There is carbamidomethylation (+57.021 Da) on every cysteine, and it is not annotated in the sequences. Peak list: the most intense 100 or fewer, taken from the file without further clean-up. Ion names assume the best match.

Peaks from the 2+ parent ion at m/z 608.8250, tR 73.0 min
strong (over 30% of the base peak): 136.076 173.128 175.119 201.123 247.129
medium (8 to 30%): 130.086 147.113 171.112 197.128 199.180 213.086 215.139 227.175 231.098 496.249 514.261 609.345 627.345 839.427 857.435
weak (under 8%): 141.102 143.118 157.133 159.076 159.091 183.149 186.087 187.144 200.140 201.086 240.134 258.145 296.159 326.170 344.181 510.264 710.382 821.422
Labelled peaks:
173.128	a2
186.087	int GQ
187.144	int IT-CO
197.128	int IT-H2O
199.180	int LI-CO
201.123	b2
213.086	int TE-H2O
215.139	int IT
227.175	int LI
231.098	int TE
240.134	b3-H2O
247.129	y2
258.145	b3
326.170	int ITE-H2O
344.181	int ITE
496.249	b6-H2O
514.261	b6
627.345	b7
710.382	b8-H2O
839.427	b9-H2O
857.435	b9
Proposed peptides:
1. TVGAGQITELID | almost certain, 99%
Mass error: +0.6 ppm
Explained intensity: 69%
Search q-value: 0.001

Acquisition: The proteins had been digested by trypsin. Instrument: Q Exactive.